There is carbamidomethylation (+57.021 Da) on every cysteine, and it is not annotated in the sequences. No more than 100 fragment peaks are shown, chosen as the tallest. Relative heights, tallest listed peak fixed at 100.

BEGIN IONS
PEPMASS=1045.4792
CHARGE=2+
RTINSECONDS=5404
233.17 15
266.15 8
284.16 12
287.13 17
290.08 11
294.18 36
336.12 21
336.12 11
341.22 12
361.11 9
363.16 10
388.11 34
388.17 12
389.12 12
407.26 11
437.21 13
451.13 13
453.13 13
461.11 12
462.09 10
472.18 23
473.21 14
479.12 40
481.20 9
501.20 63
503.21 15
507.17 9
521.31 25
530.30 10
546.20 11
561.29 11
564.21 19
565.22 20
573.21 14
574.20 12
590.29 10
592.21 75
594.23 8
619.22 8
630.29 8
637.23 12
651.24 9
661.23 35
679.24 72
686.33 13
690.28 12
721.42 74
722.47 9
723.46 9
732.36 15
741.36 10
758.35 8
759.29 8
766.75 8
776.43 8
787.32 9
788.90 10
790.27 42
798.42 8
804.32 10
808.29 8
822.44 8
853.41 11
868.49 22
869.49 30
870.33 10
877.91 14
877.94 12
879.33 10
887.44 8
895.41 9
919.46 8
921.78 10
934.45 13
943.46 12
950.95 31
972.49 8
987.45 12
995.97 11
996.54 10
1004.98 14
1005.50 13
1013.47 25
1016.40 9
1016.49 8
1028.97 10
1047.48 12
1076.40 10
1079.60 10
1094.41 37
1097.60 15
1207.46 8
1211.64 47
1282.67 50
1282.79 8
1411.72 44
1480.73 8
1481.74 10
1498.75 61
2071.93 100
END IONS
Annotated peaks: y2 (294.18) | y3 (407.26) | y4 (521.31) | y6 (721.42) | y7 (868.49) | y8 (996.54) | y9 (1097.60) | y10 (1211.64) | y11 (1282.67) | y12 (1411.72) | y13 (1498.75) | y16^2 (950.95) | b3 (479.12) | b4 (592.21) | b5 (679.24) | b6 (808.29) | b7 (879.33) | b9 (1094.41) | y9-18 (1079.60) | y13-18 (1480.73) | y13-17 (1481.74) | y13-17^2 (741.36) | y15-17^2 (877.91) | b3-18 (461.11) | b4-18 (574.20) | b5-18 (661.23) | b6-18 (790.27) | b9-18 (1076.40) | a3 (451.13) | a4 (564.21) | a5 (651.24) | int. EC (290.08) | int. LNL (341.22) | int. QFS (363.16)
Assignment: [Acetyl]-M[Oxidation]ECLSEANTQFSLNLFK (confidence 0.99)
Mods: acetylation on the N-terminus and oxidation on M1 | Intensity explained: 49% | Cleavages seen: 13 of 16 | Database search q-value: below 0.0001 | Residues the ladder does not order: E2-C3, S12-L13, F16-K17

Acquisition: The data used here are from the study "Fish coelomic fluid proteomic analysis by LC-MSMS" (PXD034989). The peptides result from digestion with trypsin. The data come from timsTOF Pro.